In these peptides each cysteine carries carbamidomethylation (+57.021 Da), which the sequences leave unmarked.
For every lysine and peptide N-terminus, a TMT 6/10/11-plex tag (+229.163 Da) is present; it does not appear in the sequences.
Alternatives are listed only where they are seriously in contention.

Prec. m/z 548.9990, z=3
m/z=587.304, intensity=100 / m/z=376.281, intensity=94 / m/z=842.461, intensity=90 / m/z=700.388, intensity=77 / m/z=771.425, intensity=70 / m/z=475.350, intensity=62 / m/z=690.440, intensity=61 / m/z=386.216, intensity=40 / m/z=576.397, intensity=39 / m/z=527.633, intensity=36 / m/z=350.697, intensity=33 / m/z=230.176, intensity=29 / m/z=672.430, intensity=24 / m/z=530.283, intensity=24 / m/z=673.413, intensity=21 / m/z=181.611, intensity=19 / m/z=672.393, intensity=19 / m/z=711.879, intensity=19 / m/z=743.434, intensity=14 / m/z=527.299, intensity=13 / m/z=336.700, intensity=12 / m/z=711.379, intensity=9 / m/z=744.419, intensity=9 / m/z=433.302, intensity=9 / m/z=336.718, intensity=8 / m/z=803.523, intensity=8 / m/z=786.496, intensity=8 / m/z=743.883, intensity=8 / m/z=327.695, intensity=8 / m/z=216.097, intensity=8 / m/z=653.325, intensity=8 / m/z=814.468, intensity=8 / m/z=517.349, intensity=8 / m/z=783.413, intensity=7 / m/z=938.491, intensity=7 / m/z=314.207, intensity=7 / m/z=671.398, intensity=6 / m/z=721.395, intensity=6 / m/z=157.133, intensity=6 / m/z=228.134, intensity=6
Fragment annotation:
| m/z | ion |
|---|---|
| 376.28 | y1+ +K |
| 475.35 | y2+ +V |
| 576.40 | y3+ +T |
| 690.44 | y4+ +N |
| 803.52 | y5+ +I |
| 530.28 | b4+ |
| 587.30 | b5+ +G |
| 700.39 | b6+ +I |
| 771.43 | b7+ +A |
| 842.46 | b8+ +A |
| 672.43 | y4-H2O+ |
| 673.41 | y4-NH3+ |
| 336.72 | y4-H2O++ |
| 786.50 | y5-NH3+ |
| 672.39 | a6+ |
| 743.43 | a7+ |
| 814.47 | a8+ |
| 216.10 | int. NT |
Peptide candidates:
  GGADGIAAINTVK (prob. 0.99)
Calculated monoisotopic mass: 1643.9612 Da
Error: +8.5 ppm
Matched intensity: 71%
Bonds covered: 9 of 12
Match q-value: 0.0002
Protein's organism: Escherichia coli
Observed mass: 1643.975 Da
Residues whose order the peaks leave open: G1-D4

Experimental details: Sample organism: Escherichia coli. Sample conditions: strain: DH5-alpha; material: cell lysate digest; medium: LB broth. Proteins were proteolysed with trypsin. Data were collected with HCD fragmentation on Orbitrap Fusion.